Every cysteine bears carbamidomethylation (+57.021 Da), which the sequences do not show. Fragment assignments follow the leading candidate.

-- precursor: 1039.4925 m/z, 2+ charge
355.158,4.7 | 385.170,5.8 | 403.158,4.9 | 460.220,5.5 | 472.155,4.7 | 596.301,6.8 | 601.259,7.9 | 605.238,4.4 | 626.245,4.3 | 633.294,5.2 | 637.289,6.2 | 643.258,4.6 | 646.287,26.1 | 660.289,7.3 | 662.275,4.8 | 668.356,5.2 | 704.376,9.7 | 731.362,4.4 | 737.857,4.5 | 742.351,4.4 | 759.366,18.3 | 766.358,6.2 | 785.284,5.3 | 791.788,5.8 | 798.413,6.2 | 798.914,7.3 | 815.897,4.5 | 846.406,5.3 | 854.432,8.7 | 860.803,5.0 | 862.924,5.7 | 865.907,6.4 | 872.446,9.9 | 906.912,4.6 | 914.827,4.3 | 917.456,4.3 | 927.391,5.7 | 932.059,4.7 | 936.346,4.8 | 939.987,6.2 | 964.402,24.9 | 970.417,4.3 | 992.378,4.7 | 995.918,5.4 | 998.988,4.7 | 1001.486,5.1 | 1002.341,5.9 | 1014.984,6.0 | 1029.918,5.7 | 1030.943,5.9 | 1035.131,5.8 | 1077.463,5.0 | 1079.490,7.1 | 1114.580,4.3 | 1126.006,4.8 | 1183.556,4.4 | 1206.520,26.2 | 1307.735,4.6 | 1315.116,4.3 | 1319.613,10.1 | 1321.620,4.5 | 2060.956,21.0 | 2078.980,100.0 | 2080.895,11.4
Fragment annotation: y5 at 633.294 | y8 at 964.402 | y9 at 1077.463 | y10 at 1206.520 | y11 at 1319.613 | b4 at 460.220 | b6 at 646.287 | b7 at 759.366 | b8 at 872.446 | b9 at 1001.486 | b10 at 1114.580 | b8-18 at 854.432
Peptide matches:
- SLCVDALIELSDENADWK | strong, 90%
Mods: only the fixed ones
Formula: C89H140N22O33S
Calculated monoisotopic mass: 2076.9674 Da
Error: +1.5 ppm
Explained intensity: 27%
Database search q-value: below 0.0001

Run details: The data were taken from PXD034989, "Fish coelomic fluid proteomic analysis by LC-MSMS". Digest: trypsin. These spectra were measured on timsTOF Pro.